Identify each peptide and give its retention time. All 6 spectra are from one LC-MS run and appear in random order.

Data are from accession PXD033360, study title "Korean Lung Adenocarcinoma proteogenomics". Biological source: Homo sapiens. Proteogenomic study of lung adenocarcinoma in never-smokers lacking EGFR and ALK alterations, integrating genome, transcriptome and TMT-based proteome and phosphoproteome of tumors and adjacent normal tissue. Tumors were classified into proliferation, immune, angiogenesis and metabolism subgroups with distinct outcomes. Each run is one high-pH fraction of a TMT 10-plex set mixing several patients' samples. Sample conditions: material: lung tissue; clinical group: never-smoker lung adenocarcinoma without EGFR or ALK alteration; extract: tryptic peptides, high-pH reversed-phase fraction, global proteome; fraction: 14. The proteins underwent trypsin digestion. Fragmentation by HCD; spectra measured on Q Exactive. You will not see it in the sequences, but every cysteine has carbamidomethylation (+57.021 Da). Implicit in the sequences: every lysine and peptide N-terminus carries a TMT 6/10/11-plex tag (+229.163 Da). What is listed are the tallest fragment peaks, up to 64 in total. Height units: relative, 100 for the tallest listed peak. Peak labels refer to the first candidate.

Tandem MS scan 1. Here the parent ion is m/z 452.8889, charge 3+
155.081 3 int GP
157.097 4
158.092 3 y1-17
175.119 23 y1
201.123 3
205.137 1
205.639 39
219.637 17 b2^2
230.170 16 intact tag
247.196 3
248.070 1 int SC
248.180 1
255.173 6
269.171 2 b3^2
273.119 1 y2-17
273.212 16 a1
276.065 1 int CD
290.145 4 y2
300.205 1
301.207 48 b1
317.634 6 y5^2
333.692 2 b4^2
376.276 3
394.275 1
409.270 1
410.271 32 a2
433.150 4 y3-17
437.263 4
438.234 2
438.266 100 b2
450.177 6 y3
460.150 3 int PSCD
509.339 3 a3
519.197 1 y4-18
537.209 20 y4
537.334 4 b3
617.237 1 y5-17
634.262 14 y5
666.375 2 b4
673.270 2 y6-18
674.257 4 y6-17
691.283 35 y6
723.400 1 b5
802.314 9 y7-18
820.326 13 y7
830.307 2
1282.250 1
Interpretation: AHVEGPSCDR
Chance of being right: 99%
RT: 69.9 min

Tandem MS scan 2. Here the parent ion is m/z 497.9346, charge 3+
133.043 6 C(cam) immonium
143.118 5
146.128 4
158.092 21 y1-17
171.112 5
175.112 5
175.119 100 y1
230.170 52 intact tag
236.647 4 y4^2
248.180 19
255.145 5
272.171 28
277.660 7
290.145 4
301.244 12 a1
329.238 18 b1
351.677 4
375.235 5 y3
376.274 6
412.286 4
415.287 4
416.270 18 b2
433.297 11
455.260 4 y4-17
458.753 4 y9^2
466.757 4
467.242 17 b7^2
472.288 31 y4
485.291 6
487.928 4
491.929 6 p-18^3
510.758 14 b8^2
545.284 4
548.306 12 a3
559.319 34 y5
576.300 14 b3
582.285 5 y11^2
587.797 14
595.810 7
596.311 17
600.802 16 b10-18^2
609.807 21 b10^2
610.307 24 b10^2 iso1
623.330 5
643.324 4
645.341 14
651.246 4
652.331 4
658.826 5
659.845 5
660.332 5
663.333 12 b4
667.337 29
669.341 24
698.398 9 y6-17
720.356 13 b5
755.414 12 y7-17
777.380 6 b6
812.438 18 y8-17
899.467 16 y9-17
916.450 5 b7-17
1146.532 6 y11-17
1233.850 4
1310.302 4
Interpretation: VSCSGGRSPTVR
Chance of being right: 99%
RT: 74.6 min

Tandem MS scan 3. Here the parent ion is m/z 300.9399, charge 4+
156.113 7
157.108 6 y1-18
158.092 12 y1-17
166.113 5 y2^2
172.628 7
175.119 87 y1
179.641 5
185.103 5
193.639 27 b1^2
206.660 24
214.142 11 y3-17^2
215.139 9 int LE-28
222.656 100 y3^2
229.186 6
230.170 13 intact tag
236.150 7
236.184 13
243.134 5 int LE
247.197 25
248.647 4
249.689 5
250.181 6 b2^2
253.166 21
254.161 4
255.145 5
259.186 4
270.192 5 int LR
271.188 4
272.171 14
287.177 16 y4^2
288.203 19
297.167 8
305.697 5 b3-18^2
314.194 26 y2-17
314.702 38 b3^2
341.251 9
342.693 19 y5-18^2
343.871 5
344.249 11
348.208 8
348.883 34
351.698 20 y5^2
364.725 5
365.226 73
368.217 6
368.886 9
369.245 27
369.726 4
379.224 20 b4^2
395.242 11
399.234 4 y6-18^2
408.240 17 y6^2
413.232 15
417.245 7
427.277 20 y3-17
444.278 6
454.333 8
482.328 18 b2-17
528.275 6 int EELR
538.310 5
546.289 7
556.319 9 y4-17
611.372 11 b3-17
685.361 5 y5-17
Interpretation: RLEELRR
Chance of being right: 99%
RT: 78.9 min

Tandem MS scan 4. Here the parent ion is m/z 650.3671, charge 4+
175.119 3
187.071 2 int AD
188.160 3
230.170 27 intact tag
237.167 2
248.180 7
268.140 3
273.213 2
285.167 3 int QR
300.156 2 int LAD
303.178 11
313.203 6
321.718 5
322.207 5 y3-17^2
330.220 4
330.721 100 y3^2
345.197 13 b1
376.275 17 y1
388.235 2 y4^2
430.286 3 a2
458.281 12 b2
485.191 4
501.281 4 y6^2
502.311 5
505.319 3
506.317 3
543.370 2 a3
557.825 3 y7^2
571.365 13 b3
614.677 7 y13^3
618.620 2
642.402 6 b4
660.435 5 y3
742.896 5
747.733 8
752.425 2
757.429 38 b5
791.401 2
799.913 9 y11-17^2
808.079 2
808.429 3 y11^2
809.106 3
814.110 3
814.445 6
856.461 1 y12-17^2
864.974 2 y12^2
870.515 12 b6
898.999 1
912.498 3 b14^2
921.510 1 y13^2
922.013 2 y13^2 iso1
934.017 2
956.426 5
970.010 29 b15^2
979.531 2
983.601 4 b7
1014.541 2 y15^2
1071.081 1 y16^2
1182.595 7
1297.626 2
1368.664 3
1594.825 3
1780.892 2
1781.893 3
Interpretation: DLLADLIGCQRLPEDQRK
Chance of being right: 99%
RT: 157.8 min

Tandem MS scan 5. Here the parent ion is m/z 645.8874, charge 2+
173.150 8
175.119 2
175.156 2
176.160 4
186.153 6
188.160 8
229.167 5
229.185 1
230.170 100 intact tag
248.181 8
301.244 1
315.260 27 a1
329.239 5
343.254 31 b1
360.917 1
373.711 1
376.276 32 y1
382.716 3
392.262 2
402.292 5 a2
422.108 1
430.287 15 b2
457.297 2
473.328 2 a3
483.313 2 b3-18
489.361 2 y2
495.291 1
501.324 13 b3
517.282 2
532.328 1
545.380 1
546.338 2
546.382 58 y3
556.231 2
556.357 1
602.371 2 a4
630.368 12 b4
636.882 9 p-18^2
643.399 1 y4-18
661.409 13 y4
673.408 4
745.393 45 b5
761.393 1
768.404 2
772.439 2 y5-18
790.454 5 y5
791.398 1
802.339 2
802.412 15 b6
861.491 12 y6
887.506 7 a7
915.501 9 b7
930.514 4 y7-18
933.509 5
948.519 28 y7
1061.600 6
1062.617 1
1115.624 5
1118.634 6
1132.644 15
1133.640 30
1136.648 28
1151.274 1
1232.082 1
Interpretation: ISAEDGLK
Chance of being right: 99%
RT: 124.1 min

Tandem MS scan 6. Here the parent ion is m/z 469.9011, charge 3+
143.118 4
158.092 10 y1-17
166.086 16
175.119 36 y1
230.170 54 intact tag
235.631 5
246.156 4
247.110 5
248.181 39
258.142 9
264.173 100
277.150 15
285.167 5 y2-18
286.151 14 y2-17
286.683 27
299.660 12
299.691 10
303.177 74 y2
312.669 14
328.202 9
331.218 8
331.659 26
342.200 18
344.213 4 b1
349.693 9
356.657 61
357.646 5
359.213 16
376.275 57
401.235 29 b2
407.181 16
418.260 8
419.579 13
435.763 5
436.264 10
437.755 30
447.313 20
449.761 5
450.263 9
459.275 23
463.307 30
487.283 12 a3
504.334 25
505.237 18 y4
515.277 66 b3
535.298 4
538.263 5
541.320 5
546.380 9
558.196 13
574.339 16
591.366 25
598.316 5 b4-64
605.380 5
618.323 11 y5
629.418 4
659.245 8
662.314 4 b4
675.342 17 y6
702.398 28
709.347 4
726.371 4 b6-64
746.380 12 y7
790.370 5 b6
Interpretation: NGNM[Oxidation]AGISDQR
Chance of being right: 99%
RT: 77.0 min